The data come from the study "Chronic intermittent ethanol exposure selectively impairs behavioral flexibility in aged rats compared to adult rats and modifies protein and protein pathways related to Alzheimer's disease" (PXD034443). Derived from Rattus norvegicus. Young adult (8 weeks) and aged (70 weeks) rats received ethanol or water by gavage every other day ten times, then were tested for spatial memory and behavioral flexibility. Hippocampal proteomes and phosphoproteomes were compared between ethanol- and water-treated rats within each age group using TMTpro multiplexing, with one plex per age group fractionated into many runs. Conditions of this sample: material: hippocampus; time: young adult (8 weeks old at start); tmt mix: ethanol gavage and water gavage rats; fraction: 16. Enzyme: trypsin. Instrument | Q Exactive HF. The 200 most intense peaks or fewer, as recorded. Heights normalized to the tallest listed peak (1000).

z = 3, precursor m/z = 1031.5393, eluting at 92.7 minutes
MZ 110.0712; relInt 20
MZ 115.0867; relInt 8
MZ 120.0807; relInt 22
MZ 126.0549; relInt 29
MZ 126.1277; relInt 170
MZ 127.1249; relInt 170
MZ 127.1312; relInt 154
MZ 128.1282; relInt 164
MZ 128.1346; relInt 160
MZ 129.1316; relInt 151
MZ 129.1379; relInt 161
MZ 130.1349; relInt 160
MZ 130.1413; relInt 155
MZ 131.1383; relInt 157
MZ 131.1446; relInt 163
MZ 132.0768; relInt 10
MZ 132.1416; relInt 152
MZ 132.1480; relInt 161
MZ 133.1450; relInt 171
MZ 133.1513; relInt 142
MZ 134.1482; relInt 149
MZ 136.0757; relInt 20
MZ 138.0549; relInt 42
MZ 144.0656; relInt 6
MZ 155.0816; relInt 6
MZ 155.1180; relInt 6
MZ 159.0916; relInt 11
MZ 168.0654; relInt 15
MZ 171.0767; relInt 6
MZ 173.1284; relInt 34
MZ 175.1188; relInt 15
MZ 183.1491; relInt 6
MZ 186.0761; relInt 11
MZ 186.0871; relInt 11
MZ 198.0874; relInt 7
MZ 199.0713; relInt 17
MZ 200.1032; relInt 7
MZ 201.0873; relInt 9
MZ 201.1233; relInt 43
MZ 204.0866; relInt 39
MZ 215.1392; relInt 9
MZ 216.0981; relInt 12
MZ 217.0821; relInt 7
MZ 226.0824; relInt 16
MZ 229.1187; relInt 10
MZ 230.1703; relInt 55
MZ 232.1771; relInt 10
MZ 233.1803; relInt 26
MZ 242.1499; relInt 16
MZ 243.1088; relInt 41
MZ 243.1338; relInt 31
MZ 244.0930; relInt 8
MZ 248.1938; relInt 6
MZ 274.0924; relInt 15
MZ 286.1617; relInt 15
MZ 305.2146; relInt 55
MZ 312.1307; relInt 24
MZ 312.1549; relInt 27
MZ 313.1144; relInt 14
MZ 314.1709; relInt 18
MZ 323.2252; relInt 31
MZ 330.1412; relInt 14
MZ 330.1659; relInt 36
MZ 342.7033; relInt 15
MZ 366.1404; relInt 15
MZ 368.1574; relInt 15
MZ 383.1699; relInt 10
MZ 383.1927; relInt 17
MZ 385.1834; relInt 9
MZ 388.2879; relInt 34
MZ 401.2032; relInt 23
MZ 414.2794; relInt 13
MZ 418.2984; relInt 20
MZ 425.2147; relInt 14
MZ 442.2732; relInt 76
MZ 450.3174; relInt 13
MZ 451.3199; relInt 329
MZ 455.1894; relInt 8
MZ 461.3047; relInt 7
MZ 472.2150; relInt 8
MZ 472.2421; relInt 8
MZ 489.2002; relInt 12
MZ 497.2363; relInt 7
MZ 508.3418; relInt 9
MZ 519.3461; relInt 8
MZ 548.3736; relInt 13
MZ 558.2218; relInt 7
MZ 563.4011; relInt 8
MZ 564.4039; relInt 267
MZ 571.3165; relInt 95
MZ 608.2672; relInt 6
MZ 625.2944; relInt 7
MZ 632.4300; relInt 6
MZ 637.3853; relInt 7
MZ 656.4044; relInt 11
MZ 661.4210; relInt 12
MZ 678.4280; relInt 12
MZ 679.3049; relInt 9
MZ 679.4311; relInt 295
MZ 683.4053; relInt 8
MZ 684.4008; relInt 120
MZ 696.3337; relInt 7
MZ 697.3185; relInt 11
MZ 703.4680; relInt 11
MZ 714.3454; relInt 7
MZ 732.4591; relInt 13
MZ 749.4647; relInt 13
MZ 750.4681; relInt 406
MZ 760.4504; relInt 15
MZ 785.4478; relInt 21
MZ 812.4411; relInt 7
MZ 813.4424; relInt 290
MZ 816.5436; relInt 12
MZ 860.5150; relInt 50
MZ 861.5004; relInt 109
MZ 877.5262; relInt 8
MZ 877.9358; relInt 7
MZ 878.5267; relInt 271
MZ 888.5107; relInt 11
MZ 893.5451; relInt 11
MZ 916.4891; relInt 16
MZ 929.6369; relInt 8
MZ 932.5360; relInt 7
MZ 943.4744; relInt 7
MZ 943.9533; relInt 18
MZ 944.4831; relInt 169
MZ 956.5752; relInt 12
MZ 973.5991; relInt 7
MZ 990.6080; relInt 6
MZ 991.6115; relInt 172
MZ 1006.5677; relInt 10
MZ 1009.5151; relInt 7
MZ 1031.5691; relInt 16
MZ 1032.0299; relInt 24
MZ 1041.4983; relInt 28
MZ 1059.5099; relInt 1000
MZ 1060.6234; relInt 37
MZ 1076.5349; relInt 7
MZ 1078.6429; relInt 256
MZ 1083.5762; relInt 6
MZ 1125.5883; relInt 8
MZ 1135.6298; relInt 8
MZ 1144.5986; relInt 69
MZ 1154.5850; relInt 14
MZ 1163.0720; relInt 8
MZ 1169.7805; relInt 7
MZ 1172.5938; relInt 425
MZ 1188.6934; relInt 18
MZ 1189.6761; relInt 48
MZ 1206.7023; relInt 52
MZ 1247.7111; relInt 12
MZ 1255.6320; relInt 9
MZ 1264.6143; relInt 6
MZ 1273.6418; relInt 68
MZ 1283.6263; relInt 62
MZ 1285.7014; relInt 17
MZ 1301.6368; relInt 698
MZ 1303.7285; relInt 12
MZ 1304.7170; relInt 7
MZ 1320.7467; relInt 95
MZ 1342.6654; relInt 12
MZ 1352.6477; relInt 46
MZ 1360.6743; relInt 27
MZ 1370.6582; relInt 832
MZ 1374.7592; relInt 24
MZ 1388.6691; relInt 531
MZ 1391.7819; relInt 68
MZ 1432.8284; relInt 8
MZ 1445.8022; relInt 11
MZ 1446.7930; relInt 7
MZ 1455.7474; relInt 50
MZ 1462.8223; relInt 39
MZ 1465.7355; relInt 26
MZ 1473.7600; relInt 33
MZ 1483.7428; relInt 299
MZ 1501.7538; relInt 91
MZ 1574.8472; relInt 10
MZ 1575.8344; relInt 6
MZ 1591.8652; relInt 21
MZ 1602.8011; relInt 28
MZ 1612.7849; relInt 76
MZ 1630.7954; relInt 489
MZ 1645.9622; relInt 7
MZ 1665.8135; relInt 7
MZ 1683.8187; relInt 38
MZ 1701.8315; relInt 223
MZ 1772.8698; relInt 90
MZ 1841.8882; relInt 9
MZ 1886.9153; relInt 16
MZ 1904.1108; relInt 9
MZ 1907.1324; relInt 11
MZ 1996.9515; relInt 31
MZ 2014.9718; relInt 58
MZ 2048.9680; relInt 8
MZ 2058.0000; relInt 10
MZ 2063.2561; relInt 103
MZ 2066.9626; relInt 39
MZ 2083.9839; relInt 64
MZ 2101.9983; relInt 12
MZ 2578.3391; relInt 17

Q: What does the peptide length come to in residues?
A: 22 residues in total.

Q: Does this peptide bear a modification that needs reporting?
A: Yes, this peptide carries a TMTpro tag on the N-terminus and a TMTpro tag on K22.

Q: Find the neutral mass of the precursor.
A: It is 3091.596 Da, since (m/z − 1.00728) × 3 gives that value.

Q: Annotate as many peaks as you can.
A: 451.32 is y(1) +K(+304.21), 564.40 is y(2) +L, 679.43 is y(3) +D, 750.47 is y(4) +A, 878.53 is y(5) +Q, 991.61 is y(6) +L, 1078.64 is y(7) +S, 1206.70 is y(8) +Q, 1320.75 is y(9) +N, 1391.78 is y(10) +A, 1462.82 is y(11) +A, 1591.87 is y(12) +E, 442.27 is b(1) +(+304.21)-H, 571.32 is b(2) +E, 286.16 is b(2)²⁺, 684.40 is b(3) +L, 342.70 is b(3)²⁺, 813.44 is b(4) +E, 944.48 is b(5) +M, 1059.51 is b(6) +D, 1172.59 is b(7) +L, 1301.64 is b(8) +E, 1388.67 is b(9) +S, 1501.75 is b(10) +L, 1630.80 is b(11) +E, 1701.83 is b(12) +A, 1772.87 is b(13) +A, 1886.92 is b(14) +N, 943.95 is b(14)²⁺, 2014.97 is b(15) +Q, 2102.00 is b(16) +S, 661.42 is y(3)-H2O, 732.46 is y(4)-H2O, 860.52 is y(5)-H2O, 861.50 is y(5)-NH3, 973.60 is y(6)-H2O, 1060.62 is y(7)-H2O, 1188.69 is y(8)-H2O, 1189.68 is y(8)-NH3, 1303.73 is y(9)-NH3, 1374.76 is y(10)-NH3, 1445.80 is y(11)-NH3, 1574.85 is y(12)-NH3, 1041.50 is b(6)-H2O, 1154.59 is b(7)-H2O, 1283.63 is b(8)-H2O, 1370.66 is b(9)-H2O, 1483.74 is b(10)-H2O, 1612.78 is b(11)-H2O, 1683.82 is b(12)-H2O, 877.94 is b(13)-H2O²⁺, 1996.95 is b(15)-H2O, 2083.98 is b(16)-H2O, 1163.07 is b(18)-H2O²⁺, 414.28 is a(1), 656.40 is a(3), 785.45 is a(4), 916.49 is a(5), 1144.60 is a(7), 1273.64 is a(8), 1360.67 is a(9), 1473.76 is a(10), 1602.80 is a(11), 173.13 is SL-CO internal, 186.09 is AN internal, 198.09 is QS-H2O internal, 199.07 is ES-H2O internal, 200.10 is QA internal, 201.09 is EA internal, 201.12 is SL internal, 215.14 is EL-CO internal, 216.10 is QS internal, 217.08 is ES internal, 229.12 is DL internal, 242.15 is LQ internal, 243.11 is NQ internal, 243.13 is EL internal, 312.13 is NQS-H2O internal, 312.15 is LES-H2O internal, 314.17 is LEA internal, 330.14 is NQS internal, 330.17 is LES internal, 385.18 is AANQ internal, 401.20 is SLEA internal, 489.20 is LEMD internal, 110.07 is immonium H, 305.21 is tag ion, 126.13 is reporter ion, 127.12 is reporter ion, 127.13 is reporter ion, 128.13 is reporter ion, 128.13 is reporter ion, 129.13 is reporter ion, 129.14 is reporter ion, 130.13 is reporter ion, 130.14 is reporter ion, 131.14 is reporter ion, 131.14 is reporter ion, 132.14 is reporter ion, 132.15 is reporter ion, 133.15 is reporter ion, 133.15 is reporter ion, 134.15 is reporter ion

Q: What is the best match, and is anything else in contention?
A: (+304.21)-HELEMDLESLEAANQSLQADLK(+304.21)
P(correct): 99%
Competing matches: none found

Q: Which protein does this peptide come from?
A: Unconventional myosin-XVIIIa (Myo18a, D3ZFD0), residues 1892 to 1913 (other genes whose proteins hold it: 2).